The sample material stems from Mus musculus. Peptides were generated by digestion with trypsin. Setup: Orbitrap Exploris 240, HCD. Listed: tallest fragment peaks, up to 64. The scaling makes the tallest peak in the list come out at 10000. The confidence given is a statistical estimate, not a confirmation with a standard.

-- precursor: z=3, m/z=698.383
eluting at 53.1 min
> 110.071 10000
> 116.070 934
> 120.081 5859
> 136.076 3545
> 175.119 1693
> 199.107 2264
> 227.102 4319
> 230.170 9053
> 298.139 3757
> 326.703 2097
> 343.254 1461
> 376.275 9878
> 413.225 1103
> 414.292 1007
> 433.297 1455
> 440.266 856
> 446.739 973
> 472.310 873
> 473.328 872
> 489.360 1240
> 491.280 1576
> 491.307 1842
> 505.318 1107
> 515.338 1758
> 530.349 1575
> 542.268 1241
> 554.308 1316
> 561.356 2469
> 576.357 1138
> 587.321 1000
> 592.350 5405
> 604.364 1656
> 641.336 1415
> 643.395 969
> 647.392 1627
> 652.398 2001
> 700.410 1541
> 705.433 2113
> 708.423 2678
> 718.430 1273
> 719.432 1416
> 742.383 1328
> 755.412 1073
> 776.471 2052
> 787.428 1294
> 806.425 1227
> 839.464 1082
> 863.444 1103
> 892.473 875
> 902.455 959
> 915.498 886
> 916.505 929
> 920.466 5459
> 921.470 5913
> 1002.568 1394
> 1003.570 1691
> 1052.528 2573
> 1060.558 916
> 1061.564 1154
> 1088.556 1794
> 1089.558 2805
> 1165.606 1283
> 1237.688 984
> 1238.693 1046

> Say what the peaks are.
376.275 -> y1, 561.356 -> y3, 708.423 -> y4, 839.464 -> y5, 414.292 -> b2, 515.338 -> b3, 652.398 -> b4, 326.703 -> b4++, 440.266 -> b6++, 554.308 -> b8++, 110.071 -> Imm-H, 120.081 -> Imm-F, 230.170 -> tag ion

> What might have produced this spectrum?
(tmt)-AITHLNNNFMFGQK(tmt)
Posterior probability: 98%
Close rivals: none in contention
Apparently also in the isolation window: (tmt)-LAGATYMDIHQAGGGINFTVEHTR [z=4] - 175.119 -> y1, 413.225 -> y3, 542.268 -> y4, 641.336 -> y5, 643.395 -> b5, 742.383 -> y6, 1052.528 -> b8, 1165.606 -> b9